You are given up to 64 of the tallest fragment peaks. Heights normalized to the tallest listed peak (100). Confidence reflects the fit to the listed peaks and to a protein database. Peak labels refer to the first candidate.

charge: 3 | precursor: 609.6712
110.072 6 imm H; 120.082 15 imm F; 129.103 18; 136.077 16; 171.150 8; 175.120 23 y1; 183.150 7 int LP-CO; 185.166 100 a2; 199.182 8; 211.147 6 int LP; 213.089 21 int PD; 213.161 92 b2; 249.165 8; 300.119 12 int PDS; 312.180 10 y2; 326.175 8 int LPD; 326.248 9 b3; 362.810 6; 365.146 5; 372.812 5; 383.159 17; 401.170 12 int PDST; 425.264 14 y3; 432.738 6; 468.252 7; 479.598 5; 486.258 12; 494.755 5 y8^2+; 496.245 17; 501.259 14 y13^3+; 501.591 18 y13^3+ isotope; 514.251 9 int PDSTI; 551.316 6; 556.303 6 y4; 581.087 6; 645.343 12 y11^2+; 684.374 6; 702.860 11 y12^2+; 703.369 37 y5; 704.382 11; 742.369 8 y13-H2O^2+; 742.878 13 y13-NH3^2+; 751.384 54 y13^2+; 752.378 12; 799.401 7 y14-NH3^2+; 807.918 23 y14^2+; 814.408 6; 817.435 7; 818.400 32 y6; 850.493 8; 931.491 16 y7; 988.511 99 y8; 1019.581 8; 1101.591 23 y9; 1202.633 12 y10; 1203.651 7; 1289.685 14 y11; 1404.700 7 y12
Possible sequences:
1. VILPDSTIGLDFMLHR	99%
Mods: none
Calculated monoisotopic mass: 1825.9760 Da
Bond coverage: 14 of 15
Source protein: Adenylosuccinate lyase (DEACI_1631, A0A8S0W2T4)
Protein's organism: Acididesulfobacillus acetoxydans

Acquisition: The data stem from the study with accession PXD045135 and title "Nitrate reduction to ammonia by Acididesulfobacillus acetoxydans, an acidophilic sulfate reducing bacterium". The biological source of the sample is Acididesulfobacillus acetoxydans. Sample details: strain: DSM 29876; material: cells; medium: anoxic basal medium with glycerol and yeast extract; time: mid-exponential phase; treatment: nitrate as electron acceptor (20 mM nitrate). Proteins were cut into peptides with trypsin. The mass spectrometer used was Orbitrap Exploris 480, with HCD as the fragmentation method.